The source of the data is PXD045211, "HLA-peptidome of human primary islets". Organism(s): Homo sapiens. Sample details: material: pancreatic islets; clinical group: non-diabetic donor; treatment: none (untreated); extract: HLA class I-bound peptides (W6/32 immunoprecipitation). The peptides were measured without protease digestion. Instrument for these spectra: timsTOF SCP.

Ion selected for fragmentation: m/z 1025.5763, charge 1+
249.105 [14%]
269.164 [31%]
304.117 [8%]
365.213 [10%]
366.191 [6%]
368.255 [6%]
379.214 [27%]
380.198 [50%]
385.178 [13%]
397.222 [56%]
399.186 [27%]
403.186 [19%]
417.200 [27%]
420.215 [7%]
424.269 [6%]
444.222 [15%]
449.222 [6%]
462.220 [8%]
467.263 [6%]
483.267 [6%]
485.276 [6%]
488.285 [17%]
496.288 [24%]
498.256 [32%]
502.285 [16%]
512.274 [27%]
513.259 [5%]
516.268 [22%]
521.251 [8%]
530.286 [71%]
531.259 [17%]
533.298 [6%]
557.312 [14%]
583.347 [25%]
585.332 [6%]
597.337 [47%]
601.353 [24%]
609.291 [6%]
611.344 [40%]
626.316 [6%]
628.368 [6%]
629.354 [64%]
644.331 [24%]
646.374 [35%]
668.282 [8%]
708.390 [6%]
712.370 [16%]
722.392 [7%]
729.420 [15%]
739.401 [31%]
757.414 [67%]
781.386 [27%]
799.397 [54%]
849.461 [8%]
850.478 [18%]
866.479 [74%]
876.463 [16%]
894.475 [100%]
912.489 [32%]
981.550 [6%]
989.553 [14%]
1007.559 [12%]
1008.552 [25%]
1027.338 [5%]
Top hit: LLSDTVQHL (near certain, 99%)
PTMs: none
Elemental formula: C45H76N12O15
Theoretical neutral mass: 1024.5553 Da
Error: +13.4 ppm
Share of listed intensity explained: 66%
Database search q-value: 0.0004
Protein match: Signal transducer and activator of transcription 6 (STAT6, P42226)
Residues: 56-64
Observed mass: 1024.569 Da
Residues whose order the peaks leave open: none
Ions assigned: 269.16 = y2+, 397.22 = y3+, 496.29 = y4+, 597.34 = y5+, 712.37 = y6+, 799.40 = y7+, 912.49 = y8+, 530.29 = b5+, 629.35 = b6+, 757.41 = b7+, 894.48 = b8+, 379.21 = y3-H2O+, 781.39 = y7-H2O+, 512.27 = b5-H2O+, 611.34 = b6-H2O+, 739.40 = b7-H2O+, 876.46 = b8-H2O+, 502.29 = a5+, 601.35 = a6+, 729.42 = a7+, 866.48 = a8+, 1007.56 = p-H2O+, 1008.55 = p-NH3+, 304.12 = int(SDT), 403.19 = int(SDTV), 417.20 = int(LSDT)